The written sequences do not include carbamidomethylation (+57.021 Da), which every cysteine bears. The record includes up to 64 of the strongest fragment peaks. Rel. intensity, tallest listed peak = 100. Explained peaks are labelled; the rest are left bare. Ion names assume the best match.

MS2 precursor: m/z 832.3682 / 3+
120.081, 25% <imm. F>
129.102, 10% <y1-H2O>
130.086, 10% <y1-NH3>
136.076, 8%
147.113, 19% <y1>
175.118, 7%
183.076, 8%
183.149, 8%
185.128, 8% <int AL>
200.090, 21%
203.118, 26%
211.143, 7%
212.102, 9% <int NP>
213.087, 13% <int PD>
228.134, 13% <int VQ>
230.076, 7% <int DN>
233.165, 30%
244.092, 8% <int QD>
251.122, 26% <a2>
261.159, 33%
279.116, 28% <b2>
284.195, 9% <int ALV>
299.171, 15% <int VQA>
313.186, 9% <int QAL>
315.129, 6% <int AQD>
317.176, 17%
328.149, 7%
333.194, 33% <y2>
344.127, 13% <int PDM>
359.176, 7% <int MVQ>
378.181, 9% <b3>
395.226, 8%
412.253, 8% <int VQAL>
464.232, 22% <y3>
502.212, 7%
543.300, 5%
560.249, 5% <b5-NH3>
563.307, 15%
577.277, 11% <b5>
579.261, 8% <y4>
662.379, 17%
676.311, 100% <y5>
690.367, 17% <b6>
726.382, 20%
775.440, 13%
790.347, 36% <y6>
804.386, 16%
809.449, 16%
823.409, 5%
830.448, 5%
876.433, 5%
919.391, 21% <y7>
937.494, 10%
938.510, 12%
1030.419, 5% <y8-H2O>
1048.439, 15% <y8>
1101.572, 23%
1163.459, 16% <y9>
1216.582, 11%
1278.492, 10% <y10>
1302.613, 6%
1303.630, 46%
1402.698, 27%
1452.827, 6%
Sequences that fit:
1. FMVQALVAQDNDDEENPDMWK (prob. 99%)
Modified residues: none | Calculated mass: 2494.0781 Da | Error: +1.9 ppm | Share of listed intensity explained: 55% | Order not shown by the fragments: F1-M2, Q4-A5, V7-N11

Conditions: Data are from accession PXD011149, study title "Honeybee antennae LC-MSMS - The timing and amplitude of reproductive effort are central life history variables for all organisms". Species of origin: Apis mellifera. Digestion: trypsin. The mass spectrometer was Q Exactive.